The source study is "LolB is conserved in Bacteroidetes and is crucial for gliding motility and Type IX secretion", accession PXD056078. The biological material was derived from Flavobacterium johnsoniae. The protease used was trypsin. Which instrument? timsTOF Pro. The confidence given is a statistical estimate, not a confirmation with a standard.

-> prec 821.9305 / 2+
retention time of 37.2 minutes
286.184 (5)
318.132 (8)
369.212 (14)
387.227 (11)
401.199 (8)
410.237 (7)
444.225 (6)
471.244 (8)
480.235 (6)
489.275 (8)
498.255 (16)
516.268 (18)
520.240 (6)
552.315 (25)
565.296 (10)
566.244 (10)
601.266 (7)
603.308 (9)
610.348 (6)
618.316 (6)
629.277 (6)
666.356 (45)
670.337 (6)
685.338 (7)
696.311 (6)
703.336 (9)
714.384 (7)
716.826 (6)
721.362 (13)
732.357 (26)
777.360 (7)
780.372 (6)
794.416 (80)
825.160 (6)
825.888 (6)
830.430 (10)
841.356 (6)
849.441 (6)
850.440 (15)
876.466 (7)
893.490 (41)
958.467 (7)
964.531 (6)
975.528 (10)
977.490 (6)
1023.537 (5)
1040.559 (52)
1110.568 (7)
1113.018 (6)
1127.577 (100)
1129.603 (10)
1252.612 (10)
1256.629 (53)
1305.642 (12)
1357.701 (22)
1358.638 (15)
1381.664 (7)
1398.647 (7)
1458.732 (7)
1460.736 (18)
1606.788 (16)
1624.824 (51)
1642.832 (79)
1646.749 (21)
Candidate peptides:
* LATTESFVQNYTIR: 0.99
Elemental formula: C73H115N19O24 | Precursor error: +6.2 ppm | Bonds covered: 9 of 13 | Species: Flavobacterium johnsoniae | Stretches of unproven order: L1-A2, Y11-R14
Assigned peaks:
286.184 (5) <unassigned>
318.132 (8) <internal TES>
369.212 (14) <b4-H2O>
387.227 (11) <b4>
401.199 (8) <unassigned>
410.237 (7) <unassigned>
444.225 (6) <unassigned>
471.244 (8) <unassigned>
480.235 (6) <unassigned>
489.275 (8) <unassigned>
498.255 (16) <b5-H2O>
516.268 (18) <b5>
520.240 (6) <unassigned>
552.315 (25) <y4>
565.296 (10) <unassigned>
566.244 (10) <unassigned>
601.266 (7) <unassigned>
603.308 (9) <b6>
610.348 (6) <unassigned>
618.316 (6) <unassigned>
629.277 (6) <unassigned>
666.356 (45) <y5>
670.337 (6) <y11-H2O++>
685.338 (7) <unassigned>
696.311 (6) <unassigned>
703.336 (9) <unassigned>
714.384 (7) <unassigned>
716.826 (6) <unassigned>
721.362 (13) <y12-NH3++>
732.357 (26) <b7-H2O>
777.360 (7) <unassigned>
780.372 (6) <unassigned>
794.416 (80) <y6>
825.160 (6) <unassigned>
825.888 (6) <unassigned>
830.430 (10) <unassigned>
841.356 (6) <unassigned>
849.441 (6) <b8>
850.440 (15) <unassigned>
876.466 (7) <y7-NH3>
893.490 (41) <y7>
958.467 (7) <unassigned>
964.531 (6) <unassigned>
975.528 (10) <unassigned>
977.490 (6) <b9>
1023.537 (5) <y8-NH3>
1040.559 (52) <y8>
1110.568 (7) <y9-NH3>
1113.018 (6) <unassigned>
1127.577 (100) <y9>
1129.603 (10) <unassigned>
1252.612 (10) <unassigned>
1256.629 (53) <y10>
1305.642 (12) <unassigned>
1357.701 (22) <y11>
1358.638 (15) <unassigned>
1381.664 (7) <unassigned>
1398.647 (7) <unassigned>
1458.732 (7) <y12>
1460.736 (18) <unassigned>
1606.788 (16) <unassigned>
1624.824 (51) <unassigned>
1642.832 (79) <unassigned>
1646.749 (21) <unassigned>